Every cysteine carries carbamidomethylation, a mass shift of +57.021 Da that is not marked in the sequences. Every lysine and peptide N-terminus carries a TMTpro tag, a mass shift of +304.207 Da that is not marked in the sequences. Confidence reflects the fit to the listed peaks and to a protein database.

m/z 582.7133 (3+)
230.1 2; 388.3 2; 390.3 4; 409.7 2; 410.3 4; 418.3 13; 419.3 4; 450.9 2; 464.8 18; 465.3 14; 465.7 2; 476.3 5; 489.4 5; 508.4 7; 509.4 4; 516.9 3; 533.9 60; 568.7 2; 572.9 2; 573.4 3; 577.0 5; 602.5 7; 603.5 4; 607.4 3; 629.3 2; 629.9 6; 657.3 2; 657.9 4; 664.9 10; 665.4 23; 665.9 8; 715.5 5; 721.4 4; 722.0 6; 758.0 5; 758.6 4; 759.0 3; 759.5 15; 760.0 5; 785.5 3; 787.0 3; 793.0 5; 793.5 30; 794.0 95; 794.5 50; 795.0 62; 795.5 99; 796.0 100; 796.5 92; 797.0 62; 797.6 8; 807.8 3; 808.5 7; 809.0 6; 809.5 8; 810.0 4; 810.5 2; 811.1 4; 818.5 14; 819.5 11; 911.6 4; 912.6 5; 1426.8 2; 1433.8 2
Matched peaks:
  508.4 y2
  607.4 y3
  721.4 y4
  818.5 y5
  572.9 y8++
  665.4 y10++
  418.3 b1
  489.4 b2
  602.5 b3
  715.5 b4
  464.8 b6++
  390.3 a1
  419.3 b1 M+1
  603.5 b3 M+1
Assignment: IALIGRPNVGK (90%)
PTMs: only the fixed ones
Molecular formula: C67[13C]14H142N18[15N]4O19
Monoisotopic mass: 1745.1173 Da
Mass error: +0.5 ppm
Protein's organism: Streptomyces formicae
Neutral mass: 1745.118 Da

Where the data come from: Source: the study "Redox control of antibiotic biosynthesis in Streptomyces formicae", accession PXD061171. Biological source: Streptomyces formicae. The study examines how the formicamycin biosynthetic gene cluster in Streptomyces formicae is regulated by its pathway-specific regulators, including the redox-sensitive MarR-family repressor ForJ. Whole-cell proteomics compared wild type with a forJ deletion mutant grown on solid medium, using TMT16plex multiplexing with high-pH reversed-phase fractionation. Sample conditions: material: whole-cell biomass; medium: SFM agar; time: 5 days growth. Enzyme used for proteolysis: trypsin. Setup: Orbitrap Eclipse, CID. The fragment scans are low resolution (about ±0.5 m/z).